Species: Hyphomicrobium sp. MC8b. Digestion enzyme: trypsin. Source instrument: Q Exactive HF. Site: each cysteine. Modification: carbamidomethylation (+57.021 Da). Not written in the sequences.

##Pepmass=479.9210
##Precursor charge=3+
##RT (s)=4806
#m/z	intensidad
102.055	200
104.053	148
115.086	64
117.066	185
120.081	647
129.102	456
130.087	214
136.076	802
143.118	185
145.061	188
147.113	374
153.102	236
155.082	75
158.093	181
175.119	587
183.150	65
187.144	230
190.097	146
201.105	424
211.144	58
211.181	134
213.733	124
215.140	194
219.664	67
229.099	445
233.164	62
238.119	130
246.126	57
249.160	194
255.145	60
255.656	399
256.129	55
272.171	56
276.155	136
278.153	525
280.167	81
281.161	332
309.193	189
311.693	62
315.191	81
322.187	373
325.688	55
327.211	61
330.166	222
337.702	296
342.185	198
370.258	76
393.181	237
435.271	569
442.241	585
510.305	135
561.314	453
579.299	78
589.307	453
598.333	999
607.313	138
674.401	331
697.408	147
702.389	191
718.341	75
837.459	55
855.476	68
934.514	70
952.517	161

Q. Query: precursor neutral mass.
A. First m/z − 1.00728, then × 3: 1436.741 Da.

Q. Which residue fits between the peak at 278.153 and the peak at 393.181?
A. Gap: 115.028 | Match: aspartate (D) | Residue mass: 115.027

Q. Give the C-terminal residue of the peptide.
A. Lysine [K].

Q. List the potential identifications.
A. GLRDFLETLDMK 0.99

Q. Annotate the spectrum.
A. 102.055: imm E; 104.053: imm M; 120.081: imm F; 129.102: y1-H2O; 130.087: y1-NH3; 143.118: a2; 147.113: y1; 153.102: b2-H2O; 278.153: y2; 327.211: b3; 330.166: int(TLD); 393.181: y3; 442.241: b4; 561.314: a5; 589.307: b5; 607.313: y5; 674.401: a6; 702.389: b6; 718.341: y6-H2O